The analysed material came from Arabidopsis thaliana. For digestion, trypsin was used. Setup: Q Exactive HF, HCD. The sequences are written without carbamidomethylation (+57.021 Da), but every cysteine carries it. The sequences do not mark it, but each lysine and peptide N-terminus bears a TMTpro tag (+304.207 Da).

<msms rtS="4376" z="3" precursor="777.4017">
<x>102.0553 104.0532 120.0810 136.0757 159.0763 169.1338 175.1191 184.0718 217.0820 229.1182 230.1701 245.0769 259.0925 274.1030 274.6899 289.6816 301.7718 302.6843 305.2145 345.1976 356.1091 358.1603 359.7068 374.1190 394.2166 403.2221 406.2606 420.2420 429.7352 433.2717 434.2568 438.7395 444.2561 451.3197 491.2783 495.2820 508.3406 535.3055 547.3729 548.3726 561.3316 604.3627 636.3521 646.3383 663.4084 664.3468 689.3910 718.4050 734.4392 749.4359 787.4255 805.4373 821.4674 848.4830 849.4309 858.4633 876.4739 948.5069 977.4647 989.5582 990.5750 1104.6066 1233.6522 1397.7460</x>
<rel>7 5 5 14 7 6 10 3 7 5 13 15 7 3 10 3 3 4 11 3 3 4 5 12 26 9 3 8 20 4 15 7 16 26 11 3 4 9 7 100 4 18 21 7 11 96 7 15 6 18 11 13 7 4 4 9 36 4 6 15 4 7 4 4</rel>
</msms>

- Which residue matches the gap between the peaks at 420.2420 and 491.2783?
  Subtraction gives 71.0363, which matches the residue mass of alanine (A) (71.0371).

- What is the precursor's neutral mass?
  2329.183 Da, where the mass equals 3 times (m/z − 1.00728).

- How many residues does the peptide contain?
  16 residues in total.

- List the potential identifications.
  DALNSAIDEEM(+15.99)SADPK (90%)

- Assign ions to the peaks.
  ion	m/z
imm. E	102.0553
imm. M	104.0532
int(SA)	159.0763
int(DE-CO)	217.0820
int(ID)	229.1182
int(DE)	245.0769
int(EE)	259.0925
int(SAD)	274.1030
y2++	274.6899
whole tag	305.2145
int(DEE-H2O)	356.1091
int(IDE)	358.1603
int(DEE)	374.1190
b1+	420.2420
y1+	451.3197
b2+	491.2783
y2+	548.3726
b3+	604.3627
b4+	718.4050
y4+	734.4392
b5-H2O+	787.4255
b5+	805.4373
y5+	821.4674
a6+	848.4830
b6-H2O+	858.4633
b6+	876.4739
b7+	989.5582

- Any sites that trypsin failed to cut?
  No missed sites.

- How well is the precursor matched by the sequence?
  Expected m/z 777.3941; deviation +9.8 ppm.

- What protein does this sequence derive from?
  Pyruvate dehydrogenase E1 component subunit beta-1, mitochondrial (PDH2, Q38799), residues 40 to 55 (shared; other genes: 1).

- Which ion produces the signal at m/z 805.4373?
  m/z: 805.4373 | Ion: b5+ | Description: the first 5 residues (DALNS), charge 1+